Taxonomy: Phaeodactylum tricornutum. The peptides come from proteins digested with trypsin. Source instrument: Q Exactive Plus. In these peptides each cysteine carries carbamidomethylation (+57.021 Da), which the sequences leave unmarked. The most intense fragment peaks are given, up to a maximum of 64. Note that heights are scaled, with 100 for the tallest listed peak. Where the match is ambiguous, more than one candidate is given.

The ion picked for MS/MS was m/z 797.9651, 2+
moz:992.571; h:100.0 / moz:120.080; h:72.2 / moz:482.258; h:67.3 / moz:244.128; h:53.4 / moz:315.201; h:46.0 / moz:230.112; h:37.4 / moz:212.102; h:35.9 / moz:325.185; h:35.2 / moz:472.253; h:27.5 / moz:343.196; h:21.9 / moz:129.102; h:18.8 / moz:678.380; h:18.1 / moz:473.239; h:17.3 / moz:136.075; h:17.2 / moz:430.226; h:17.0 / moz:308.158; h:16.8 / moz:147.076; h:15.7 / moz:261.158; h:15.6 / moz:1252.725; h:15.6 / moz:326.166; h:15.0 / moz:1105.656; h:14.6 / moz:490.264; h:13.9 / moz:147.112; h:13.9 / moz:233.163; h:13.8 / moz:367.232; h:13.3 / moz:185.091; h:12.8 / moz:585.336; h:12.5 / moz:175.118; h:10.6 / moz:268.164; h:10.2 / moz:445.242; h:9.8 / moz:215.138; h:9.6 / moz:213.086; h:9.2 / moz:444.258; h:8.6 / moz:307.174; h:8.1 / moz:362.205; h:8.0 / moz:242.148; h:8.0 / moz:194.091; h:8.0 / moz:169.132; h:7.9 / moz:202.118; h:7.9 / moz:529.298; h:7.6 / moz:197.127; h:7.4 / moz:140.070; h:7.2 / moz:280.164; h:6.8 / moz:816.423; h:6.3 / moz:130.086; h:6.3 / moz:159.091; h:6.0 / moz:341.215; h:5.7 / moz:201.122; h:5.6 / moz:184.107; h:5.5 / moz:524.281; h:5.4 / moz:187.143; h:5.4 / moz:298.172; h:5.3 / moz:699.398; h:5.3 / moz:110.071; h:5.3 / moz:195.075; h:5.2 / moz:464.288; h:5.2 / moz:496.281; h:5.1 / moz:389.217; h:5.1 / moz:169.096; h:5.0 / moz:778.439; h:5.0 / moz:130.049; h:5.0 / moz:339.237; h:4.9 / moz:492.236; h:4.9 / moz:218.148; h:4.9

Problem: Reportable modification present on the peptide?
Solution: None.

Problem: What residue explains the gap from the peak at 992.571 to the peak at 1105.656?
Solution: Between the peaks lies a gap of 113.085, matching leucine or isoleucine (L/I), for which the residue mass is 113.084.

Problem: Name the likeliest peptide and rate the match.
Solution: QTIFLPVPGLVDPAK 99%

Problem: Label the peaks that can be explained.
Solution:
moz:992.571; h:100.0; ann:y10 / moz:120.080; h:72.2; ann:immonium F / moz:482.258; h:67.3; ann:internal-PGLVD / moz:244.128; h:53.4; ann:? / moz:315.201; h:46.0; ann:y3 / moz:230.112; h:37.4; ann:b2 / moz:212.102; h:35.9; ann:b2-H2O / moz:325.185; h:35.2; ann:b3-H2O / moz:472.253; h:27.5; ann:b4-H2O / moz:343.196; h:21.9; ann:b3 / moz:129.102; h:18.8; ann:y1-H2O / moz:678.380; h:18.1; ann:? / moz:473.239; h:17.3; ann:b4-NH3 / moz:136.075; h:17.2; ann:? / moz:430.226; h:17.0; ann:y4 / moz:308.158; h:16.8; ann:? / moz:147.076; h:15.7; ann:? / moz:261.158; h:15.6; ann:internal-IF / moz:1252.725; h:15.6; ann:y12 / moz:326.166; h:15.0; ann:b3-NH3 / moz:1105.656; h:14.6; ann:y11 / moz:490.264; h:13.9; ann:b4 / moz:147.112; h:13.9; ann:y1 / moz:233.163; h:13.8; ann:internal-IF-CO / moz:367.232; h:13.3; ann:internal-VPGL / moz:185.091; h:12.8; ann:? / moz:585.336; h:12.5; ann:b5-H2O / moz:175.118; h:10.6; ann:? / moz:268.164; h:10.2; ann:internal-PGL / moz:445.242; h:9.8; ann:? / moz:215.138; h:9.6; ann:internal-TI / moz:213.086; h:9.2; ann:b2-NH3 / moz:444.258; h:8.6; ann:? / moz:307.174; h:8.1; ann:? / moz:362.205; h:8.0; ann:internal-TIF / moz:242.148; h:8.0; ann:? / moz:194.091; h:8.0; ann:? / moz:169.132; h:7.9; ann:internal-PV-CO / moz:202.118; h:7.9; ann:a2 / moz:529.298; h:7.6; ann:y5 / moz:197.127; h:7.4; ann:internal-PV / moz:140.070; h:7.2; ann:? / moz:280.164; h:6.8; ann:? / moz:816.423; h:6.3; ann:? / moz:130.086; h:6.3; ann:y1-NH3 / moz:159.091; h:6.0; ann:? / moz:341.215; h:5.7; ann:? / moz:201.122; h:5.6; ann:y2-NH3 / moz:184.107; h:5.5; ann:? / moz:524.281; h:5.4; ann:? / moz:187.143; h:5.4; ann:internal-TI-CO / moz:298.172; h:5.3; ann:y3-NH3 / moz:699.398; h:5.3; ann:y7 / moz:110.071; h:5.3; ann:? / moz:195.075; h:5.2; ann:? / moz:464.288; h:5.2; ann:? / moz:496.281; h:5.1; ann:? / moz:389.217; h:5.1; ann:? / moz:169.096; h:5.0; ann:internal-PA / moz:778.439; h:5.0; ann:y8-H2O / moz:130.049; h:5.0; ann:? / moz:339.237; h:4.9; ann:? / moz:492.236; h:4.9; ann:? / moz:218.148; h:4.9; ann:y2

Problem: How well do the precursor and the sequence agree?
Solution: From the calculated m/z, 797.9638, an error of +1.6 ppm follows.

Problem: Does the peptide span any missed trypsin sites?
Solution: The peptide contains none.